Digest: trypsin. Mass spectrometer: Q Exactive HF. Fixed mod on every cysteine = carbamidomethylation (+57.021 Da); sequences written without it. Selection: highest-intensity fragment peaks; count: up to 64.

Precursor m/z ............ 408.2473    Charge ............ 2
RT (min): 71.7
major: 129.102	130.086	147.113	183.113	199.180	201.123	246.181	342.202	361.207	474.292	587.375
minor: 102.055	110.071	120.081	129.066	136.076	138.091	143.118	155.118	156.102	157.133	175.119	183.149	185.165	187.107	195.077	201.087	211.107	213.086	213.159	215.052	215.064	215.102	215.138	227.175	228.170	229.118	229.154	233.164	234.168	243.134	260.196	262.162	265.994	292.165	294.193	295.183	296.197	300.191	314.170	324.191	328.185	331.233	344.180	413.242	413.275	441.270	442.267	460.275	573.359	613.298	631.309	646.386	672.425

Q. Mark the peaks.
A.
mz,ion
147.11,y1 +K
246.18,y2 +V
361.21,y3 +D
474.29,y4 +I
587.38,y5 +L
294.19,y5^2+
229.12,b2 +EV
342.20,b3 +L
129.10,y1-H2O
130.09,y1-NH3
228.17,y2-H2O
229.15,y2-NH3
344.18,y3-NH3
211.11,b2-H2O
324.19,b3-H2O
102.06,a1
201.12,a2
185.17,int VL-CO
187.11,int DV-CO
199.18,int LI-CO
213.16,int VL
215.10,int DV
227.18,int LI
328.19,int IDV
441.27,int VLID

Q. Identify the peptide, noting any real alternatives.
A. EVLIDVK
Match confidence: highly likely

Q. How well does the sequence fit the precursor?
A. Calculation gives m/z 408.2473, hence an error of 0.0 ppm.